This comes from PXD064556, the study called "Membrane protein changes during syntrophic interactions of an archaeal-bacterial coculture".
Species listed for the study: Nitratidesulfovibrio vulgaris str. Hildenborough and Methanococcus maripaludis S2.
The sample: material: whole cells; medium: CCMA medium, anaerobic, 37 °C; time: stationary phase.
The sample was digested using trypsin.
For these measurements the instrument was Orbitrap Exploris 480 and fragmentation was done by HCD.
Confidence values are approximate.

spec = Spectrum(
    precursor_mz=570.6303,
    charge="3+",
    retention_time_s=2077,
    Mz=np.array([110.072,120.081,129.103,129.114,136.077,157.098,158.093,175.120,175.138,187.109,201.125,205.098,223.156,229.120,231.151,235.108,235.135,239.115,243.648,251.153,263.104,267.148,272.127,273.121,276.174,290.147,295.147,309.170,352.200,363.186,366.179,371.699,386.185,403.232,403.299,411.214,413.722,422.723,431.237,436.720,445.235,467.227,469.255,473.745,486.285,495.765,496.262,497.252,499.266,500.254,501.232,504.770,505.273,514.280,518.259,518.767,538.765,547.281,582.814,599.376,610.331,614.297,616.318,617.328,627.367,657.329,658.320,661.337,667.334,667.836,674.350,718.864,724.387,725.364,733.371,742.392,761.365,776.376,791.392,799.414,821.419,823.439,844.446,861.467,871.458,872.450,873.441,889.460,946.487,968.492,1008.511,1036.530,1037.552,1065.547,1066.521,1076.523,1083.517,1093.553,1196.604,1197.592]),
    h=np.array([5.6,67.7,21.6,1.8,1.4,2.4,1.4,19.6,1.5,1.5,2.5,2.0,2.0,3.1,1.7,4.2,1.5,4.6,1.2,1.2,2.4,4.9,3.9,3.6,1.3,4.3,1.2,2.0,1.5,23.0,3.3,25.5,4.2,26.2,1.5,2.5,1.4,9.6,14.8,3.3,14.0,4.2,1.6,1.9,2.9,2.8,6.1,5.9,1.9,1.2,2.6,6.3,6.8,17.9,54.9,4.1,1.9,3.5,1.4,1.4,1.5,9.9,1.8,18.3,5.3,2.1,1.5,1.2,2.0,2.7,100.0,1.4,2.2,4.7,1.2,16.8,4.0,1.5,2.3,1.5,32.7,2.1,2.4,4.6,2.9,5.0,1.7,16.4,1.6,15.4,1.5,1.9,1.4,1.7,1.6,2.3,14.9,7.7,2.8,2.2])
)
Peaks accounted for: 674.350 -> y6, 120.081 -> imm. F, 518.259 -> y4, 821.419 -> y7, 403.232 -> y3, 371.699 -> b6^2, 363.186 -> b6-17^2, 129.103 -> internal GV-28, 175.120 -> y1, 617.328 -> y5, 514.280 -> b4, 742.392 -> b6, 889.460 -> b7, 968.492 -> y8, 1083.517 -> y9, 445.235 -> b7^2, 1093.553 -> b9, 497.252 -> b4-17, 110.072 -> imm. H, 627.367 -> b5, 267.148 -> internal FF-28, 725.364 -> b6-17, 239.115 -> internal TH, 861.467 -> a7, 290.147 -> y2, 235.108 -> internal DF-28, 386.185 -> internal FTH, 467.227 -> internal THID, 518.767 -> b8^2, 272.127 -> internal GVD, 273.121 -> y2-17, 547.281 -> b9^2, 436.720 -> b7-17^2, 366.179 -> internal HID, 229.120 -> internal ID, 486.285 -> a4, 871.458 -> b7-18, 1196.604 -> y10, 667.836 -> y11^2+i, 501.232 -> y4-17, 411.214 -> y7^2, 201.125 -> internal ID-28, 263.104 -> internal DF, 157.098 -> internal GV, 791.392 -> y13^2, 1076.523 -> b9-17, 724.387 -> b6-18, 657.329 -> y6-17, 309.170 -> y5^2, 205.098 -> internal FG, 667.334 -> y11^2, 223.156 -> internal HI-28, 499.266 -> internal FTHI, 538.765 -> b9-17^2, 1036.530 -> b8, 129.114 -> imm. R, 352.200 -> internal THI, 158.093 -> y1-17, 276.174 -> b2, 295.147 -> internal FF, 251.153 -> internal HI, 500.254 -> y4-18
Candidate: KFTHIDFFGVDLDR, firm, 99%
Intensity explained: 85%
Backbone bonds with an ion: 13 of 13
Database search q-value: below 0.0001
Protein match: Large ribosomal subunit protein bL25 (rplY, Q72BR0)
Measured neutral mass: 1708.869 Da